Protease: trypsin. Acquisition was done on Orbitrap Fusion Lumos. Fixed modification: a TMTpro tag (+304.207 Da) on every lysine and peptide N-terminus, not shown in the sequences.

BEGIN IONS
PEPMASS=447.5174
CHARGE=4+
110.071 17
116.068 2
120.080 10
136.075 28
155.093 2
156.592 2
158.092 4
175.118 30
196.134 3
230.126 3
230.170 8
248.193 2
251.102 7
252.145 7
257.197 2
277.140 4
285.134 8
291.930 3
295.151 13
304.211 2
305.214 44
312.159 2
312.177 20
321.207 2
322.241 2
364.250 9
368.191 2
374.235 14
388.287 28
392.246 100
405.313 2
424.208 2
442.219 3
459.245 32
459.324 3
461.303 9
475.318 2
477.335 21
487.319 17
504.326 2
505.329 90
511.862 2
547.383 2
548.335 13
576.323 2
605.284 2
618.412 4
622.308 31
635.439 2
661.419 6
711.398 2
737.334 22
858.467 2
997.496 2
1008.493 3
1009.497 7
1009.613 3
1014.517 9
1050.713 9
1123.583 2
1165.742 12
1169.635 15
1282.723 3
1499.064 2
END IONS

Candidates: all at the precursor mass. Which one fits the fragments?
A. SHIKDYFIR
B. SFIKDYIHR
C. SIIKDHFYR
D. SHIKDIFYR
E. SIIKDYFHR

E.

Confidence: 99%
Fragment annotation: 110.071 H immonium | 120.080 F immonium | 136.075 Y immonium | 156.592 y(2) 2+ | 158.092 y(1)-NH3 | 175.118 y(1) | 230.126 y(3) 2+ | 285.134 FH internal | 295.151 y(2)-NH3 | 305.214 cleaved tag | 312.177 y(2) | 364.250 a(1) | 392.246 b(1) | 442.219 y(3)-NH3 | 459.245 y(3) | 477.335 a(2) | 487.319 b(2)-H2O | 505.329 b(2) | 548.335 KD internal | 605.284 y(4)-NH3 | 618.412 b(3) | 622.308 y(4) | 661.419 IKD internal | 711.398 KDY internal | 737.334 y(5) | 858.467 KDYF internal | 1050.713 b(4) | 1165.742 b(5) | 1169.635 y(6) | 1282.723 y(7)